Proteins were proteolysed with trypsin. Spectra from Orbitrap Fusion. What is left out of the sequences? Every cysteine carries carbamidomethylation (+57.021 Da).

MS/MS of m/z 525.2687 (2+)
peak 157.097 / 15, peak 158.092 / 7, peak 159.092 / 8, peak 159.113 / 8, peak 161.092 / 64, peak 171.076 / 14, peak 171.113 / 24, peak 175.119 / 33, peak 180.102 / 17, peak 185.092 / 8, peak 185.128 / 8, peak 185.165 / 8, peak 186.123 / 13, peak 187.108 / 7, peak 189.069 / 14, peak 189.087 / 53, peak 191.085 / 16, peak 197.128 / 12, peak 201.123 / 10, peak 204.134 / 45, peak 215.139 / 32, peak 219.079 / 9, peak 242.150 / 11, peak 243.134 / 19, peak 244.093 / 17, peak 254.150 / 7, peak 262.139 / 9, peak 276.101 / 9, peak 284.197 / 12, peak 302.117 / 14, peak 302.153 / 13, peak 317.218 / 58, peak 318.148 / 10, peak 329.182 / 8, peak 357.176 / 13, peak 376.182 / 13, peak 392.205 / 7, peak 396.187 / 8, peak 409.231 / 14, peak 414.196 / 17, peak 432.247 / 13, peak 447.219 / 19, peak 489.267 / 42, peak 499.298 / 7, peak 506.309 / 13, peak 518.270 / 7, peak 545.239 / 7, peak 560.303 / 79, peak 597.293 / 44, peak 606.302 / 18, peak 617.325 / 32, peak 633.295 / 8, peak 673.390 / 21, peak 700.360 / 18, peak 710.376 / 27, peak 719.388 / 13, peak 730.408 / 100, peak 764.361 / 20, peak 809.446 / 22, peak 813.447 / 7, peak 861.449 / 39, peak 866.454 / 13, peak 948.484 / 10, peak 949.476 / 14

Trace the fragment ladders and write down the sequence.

The precursor at m/z 525.2687 with charge 2+ has a neutral mass of 1048.523 Da.

Stepping through the y ions from the C-terminus, beginning from water plus a proton (19.018):
y2 204.134: +185.116 = a gap that fits G + K (order open)
y3 317.218: +113.084 = L/I
y4 432.247: +115.029 = D
y5 489.267: +57.020 = G
y6 560.303: +71.036 = A
y7 673.390: +113.087 = L/I
y8 730.408: +57.018 = G
y9 861.449: +131.041 = M
y10 948.484: +87.035 = S
End of the y ladder to MH+: 101.05 = T

The steps fix TSMGLAGDL[185.116], where a mass stands for residues that they leave open. L = Leu or Ile.

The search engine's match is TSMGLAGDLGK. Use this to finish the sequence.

185.116 Da is GK, whose residues add up to 185.116.
The peptide's calculated mass is 1048.522 Da.

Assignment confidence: high
Marked peaks: a2 at 161.092, b2-H2O at 171.076, internal GL at 171.113, internal LA at 185.128, y2-H2O at 186.123, y2-NH3 at 187.108, internal MG at 189.069, b2 at 189.087, internal SM-CO at 191.085, y2 at 204.134, internal SM at 219.079, internal GLA at 242.150, internal AGD at 244.093, internal SMG at 276.101, b3-H2O at 302.117, internal MGL at 302.153, y3 at 317.218, internal LAGD at 357.176, y4 at 432.247, y5 at 489.267, y6 at 560.303, y7 at 673.390, y8 at 730.408, y9 at 861.449, y10 at 948.484